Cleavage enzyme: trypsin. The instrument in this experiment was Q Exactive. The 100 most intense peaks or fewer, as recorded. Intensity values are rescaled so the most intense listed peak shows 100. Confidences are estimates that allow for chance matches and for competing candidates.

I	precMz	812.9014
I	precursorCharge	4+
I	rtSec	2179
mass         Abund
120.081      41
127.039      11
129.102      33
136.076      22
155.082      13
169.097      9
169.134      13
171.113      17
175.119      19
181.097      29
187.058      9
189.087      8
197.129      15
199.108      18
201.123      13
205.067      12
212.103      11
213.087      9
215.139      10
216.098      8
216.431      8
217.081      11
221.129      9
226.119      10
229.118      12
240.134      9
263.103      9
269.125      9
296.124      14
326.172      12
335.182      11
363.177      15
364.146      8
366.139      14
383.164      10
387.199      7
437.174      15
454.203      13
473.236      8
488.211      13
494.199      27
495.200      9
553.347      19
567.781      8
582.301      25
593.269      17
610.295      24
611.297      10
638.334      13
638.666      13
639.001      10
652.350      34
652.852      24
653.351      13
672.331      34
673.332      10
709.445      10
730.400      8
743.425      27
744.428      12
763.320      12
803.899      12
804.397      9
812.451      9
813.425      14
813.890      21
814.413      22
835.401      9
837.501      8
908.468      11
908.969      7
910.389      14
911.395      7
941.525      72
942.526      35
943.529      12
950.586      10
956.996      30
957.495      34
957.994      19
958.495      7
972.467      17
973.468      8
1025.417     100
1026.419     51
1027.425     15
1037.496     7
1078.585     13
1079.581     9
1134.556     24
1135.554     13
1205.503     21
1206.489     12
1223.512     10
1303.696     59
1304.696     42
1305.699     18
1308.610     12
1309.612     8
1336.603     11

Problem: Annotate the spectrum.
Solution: [(175.12, "y1 +R"), (743.43, "y6"), (941.53, "y8 +PT"), (1078.59, "y9 +H"), (1303.70, "y12 +PGA"), (652.35, "y12(2+)"), (730.40, "y14(2+) +GV"), (908.47, "y19(2+)"), (957.00, "y20(2+) +P"), (638.33, "y20(3+)"), (488.21, "b4"), (763.32, "b7 +SST"), (910.39, "b8 +F"), (1025.42, "b9 +D"), (1223.51, "b11 +PT"), (1336.60, "b12 +L"), (1205.50, "b11-H2O"), (1206.49, "b11-NH3"), (1308.61, "a12"), (212.10, "internal PGG"), (226.12, "internal PGA"), (269.13, "internal PGGG"), (363.18, "internal PGAH"), (454.20, "internal PGGGNA"), (120.08, "imm. F"), (638.67, "y20(3+) iso1"), (639.00, "y20(3+) iso2"), (652.85, "y12(2+) iso1"), (653.35, "y12(2+) iso2"), (744.43, "y6 iso1"), (908.97, "y19(2+) iso1"), (911.40, "b8 iso1"), (942.53, "y8 iso1"), (943.53, "y8 iso2"), (957.50, "y20(2+) iso1"), (957.99, "y20(2+) iso2"), (958.50, "y20(2+) iso3"), (1026.42, "b9 iso1"), (1027.43, "b9 iso2"), (1079.58, "y9 iso1"), (1304.70, "y12 iso1"), (1305.70, "y12 iso2"), (1309.61, "a12 iso1")]

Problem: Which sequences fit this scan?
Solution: SREDSSTFDPTLPGGGNAGVPGAHPTPMVLQR
Chance of being right: 0.99
Lower-ranked matches: none close

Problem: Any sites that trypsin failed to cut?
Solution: Count: 1. Location: after R2.

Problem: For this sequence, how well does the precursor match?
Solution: The error is +2.6 ppm relative to the theoretical m/z of 812.8993.

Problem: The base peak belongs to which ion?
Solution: m/z 1025.417 corresponds to b9, i.e. the first 9 residues (SREDSSTFD), charge 1+.